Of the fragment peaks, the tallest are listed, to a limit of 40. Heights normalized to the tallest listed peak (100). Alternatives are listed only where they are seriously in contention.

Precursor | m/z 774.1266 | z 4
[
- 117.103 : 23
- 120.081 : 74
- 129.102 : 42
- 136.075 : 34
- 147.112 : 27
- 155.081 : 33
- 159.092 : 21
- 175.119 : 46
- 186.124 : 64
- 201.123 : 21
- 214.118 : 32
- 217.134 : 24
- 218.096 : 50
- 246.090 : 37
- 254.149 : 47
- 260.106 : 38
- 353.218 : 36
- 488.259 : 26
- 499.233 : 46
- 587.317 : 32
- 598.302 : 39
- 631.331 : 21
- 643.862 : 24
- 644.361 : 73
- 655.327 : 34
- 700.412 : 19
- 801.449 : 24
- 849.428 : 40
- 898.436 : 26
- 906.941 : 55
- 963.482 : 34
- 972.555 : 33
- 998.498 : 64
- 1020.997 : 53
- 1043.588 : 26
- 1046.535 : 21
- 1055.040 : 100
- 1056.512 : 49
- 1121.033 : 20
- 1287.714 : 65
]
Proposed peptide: C[+71.0371]APGVVGPTEADIDFDIIRNDNDTFTVK, probability 40%
Observed mass: 3092.477 Da
Fragment ions:
120.081,imm. F
906.941,y15^2
1020.997,b19^2
218.096,a2
1056.512,y18^2
254.149,int. PGV
499.233,b5
129.102,y1-18
849.428,y14^2
598.302,b6
246.090,b2
353.218,int. PGVV
963.482,y16^2
655.327,b7
147.112,y1
898.436,y15-17^2
1121.033,y19^2

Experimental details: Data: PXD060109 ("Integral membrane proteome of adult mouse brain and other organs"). organism=Mus musculus. The sample: genotype: wild type; material: bladder; extract: integral membrane fraction (carbonate-extracted); time: adult. Protein cleavage by trypsin.